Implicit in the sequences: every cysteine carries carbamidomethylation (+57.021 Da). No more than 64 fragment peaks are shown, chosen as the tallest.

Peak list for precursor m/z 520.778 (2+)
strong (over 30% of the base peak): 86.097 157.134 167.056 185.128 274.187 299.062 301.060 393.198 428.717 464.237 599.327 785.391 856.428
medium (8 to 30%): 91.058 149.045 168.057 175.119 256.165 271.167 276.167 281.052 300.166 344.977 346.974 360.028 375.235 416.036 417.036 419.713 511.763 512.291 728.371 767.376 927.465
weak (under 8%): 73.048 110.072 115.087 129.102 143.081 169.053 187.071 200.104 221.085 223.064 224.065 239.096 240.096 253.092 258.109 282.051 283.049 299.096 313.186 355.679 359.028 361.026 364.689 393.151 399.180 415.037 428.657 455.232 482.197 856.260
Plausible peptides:
1) LAAGESHVTR - weak
2) IAAGESHVTR - weak
Interpreted peaks (first sequence):
L/I immonium: 86.097
H immonium: 110.072
int(AA-CO): 115.087
int(AA): 143.081
a2: 157.134
y1: 175.119
b2: 185.128
int(GE): 187.071
int(AAG): 200.104
int(AGE-H2O): 240.096
b3: 256.165
int(AGE): 258.109
y2: 276.167
y5^2+: 300.166
b4: 313.186
y6-H2O^2+: 355.679
y6^2+: 364.689
y3: 375.235
y7^2+: 393.198
y8-H2O^2+: 419.713
y8^2+: 428.717
y9-H2O^2+: 455.232
y9^2+: 464.237
y4: 512.291
y5: 599.327
y6: 728.371
y7-H2O: 767.376
y7: 785.391
y8: 856.428
y9: 927.465

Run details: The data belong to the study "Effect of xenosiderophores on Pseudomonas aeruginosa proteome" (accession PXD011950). The origin of the sample is Pseudomonas aeruginosa PAO1. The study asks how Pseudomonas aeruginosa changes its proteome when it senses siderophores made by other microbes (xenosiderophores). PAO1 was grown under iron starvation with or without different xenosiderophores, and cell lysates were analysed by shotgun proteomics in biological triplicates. The sample: strain: PAO1; material: cell lysate; medium: iron-starvation medium. Proteolysis was carried out with trypsin. Instrument for these spectra: Q Exactive.